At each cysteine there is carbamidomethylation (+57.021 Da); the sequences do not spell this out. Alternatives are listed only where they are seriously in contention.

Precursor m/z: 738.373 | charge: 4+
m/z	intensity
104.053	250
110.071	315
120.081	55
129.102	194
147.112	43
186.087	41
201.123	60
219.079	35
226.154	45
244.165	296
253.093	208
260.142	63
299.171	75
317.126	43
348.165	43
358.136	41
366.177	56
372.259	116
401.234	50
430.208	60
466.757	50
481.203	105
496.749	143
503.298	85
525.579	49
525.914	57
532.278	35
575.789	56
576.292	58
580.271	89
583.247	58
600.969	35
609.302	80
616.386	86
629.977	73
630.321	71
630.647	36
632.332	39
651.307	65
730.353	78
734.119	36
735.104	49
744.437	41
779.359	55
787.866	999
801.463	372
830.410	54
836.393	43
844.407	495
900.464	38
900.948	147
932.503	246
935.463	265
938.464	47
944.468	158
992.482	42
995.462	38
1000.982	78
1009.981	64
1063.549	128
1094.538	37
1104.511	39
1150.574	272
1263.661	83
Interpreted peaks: 147.11 = y1 | 244.17 = y2 | 372.26 = y3 | 503.30 = y4 | 616.39 = y5 | 744.44 = y6 | 801.46 = y7 | 401.23 = y7^2 | 932.50 = y8 | 466.76 = y8^2 | 1063.55 = y9 | 532.28 = y9^2 | 1150.57 = y10 | 575.79 = y10^2 | 1263.66 = y11 | 632.33 = y11^2 | 938.46 = y26^3 | 253.09 = b2 | 366.18 = b3 | 481.20 = b4 | 580.27 = b5 | 651.31 = b6 | 836.39 = b8 | 992.48 = b9 | 496.75 = b9^2 | 609.30 = b11^2 | 730.35 = b14^2 | 787.87 = b15^2 | 525.58 = b15^3 | 844.41 = b16^2 | 900.95 = b17^2 | 600.97 = b17^3 | 944.47 = b18^2 | 629.98 = b18^3 | 1009.98 = b19^2 | 935.46 = b26^3 | 129.10 = y1-H2O | 226.15 = y2-H2O | 830.41 = y15-NH3^2 | 348.17 = b3-H2O | 779.36 = b15-NH3^2 | 1000.98 = b19-H2O^2 | 734.12 = precursor-NH3^4 | 186.09 = int(AN) | 201.12 = int(LS) | 219.08 = int(SM) | 260.14 = int(MK) | 299.17 = int(GQL) | 317.13 = int(MGQ) | 358.14 = int(GGQD) | 430.21 = int(MGQL) | 583.25 = int(PQGGQD) | 104.05 = imm(M) | 110.07 = imm(H) | 525.91 = b15^3 M+1 | 576.29 = y10^2 M+1
Putative peptide: HDLDVANARPQGGQDILSMMGQLMKPK
Conf.: confident, 99%
Mods: none; Monoisotopic mass: 2949.4623 Da; Share of listed intensity explained: 95%; Source protein: RuvB-like 1 (RUVBL1, Q9Y265)

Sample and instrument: The sample material stems from Homo sapiens. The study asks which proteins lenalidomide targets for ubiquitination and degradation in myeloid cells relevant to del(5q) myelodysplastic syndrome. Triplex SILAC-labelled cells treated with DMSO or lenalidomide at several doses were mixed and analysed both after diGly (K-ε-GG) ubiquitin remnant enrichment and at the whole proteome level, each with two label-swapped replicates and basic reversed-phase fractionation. Recorded for this sample: extract: whole proteome; method: triplex SILAC (light/medium/heavy), basic reversed-phase fractionation, Q Exactive; silac mix: light lenalidomide 1 uM, medium lenalidomide 10 uM, heavy DMSO; fraction: 09. The fragments were produced by HCD.